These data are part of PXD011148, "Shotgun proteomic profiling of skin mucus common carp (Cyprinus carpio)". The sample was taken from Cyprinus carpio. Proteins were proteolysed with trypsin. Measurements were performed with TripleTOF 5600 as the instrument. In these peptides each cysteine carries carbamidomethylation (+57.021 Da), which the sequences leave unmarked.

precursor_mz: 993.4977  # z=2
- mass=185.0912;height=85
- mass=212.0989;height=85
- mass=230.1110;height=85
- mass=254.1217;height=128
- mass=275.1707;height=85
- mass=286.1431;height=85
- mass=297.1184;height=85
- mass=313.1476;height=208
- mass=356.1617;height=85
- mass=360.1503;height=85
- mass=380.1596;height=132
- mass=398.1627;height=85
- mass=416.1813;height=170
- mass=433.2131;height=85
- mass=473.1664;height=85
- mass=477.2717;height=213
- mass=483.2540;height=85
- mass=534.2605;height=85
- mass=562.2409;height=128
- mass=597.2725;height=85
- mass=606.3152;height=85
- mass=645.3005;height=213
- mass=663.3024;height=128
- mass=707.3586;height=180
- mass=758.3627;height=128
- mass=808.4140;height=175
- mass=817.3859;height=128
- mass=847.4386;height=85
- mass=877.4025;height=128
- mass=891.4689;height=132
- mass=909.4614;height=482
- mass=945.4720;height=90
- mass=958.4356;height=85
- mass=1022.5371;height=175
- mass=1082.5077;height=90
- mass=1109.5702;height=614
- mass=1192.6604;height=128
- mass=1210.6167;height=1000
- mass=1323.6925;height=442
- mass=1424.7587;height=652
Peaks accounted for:
ion	m/z
y2	275.17
y4	477.27
y5	606.32
y6	707.36
y7	808.41
y8	909.46
y9	1022.54
y10	1109.57
y11	1210.62
y12	1323.69
y13	1424.76
b6	562.24
b7	663.30
b5-H2O	416.18
b8-H2O	758.36
Possible sequences:
1. SGTSTQTITSITTTETTQK, very strong
Molecular formula: C80H140N22O36 | Intensity explained: 64% | Bonds covered: 11 of 18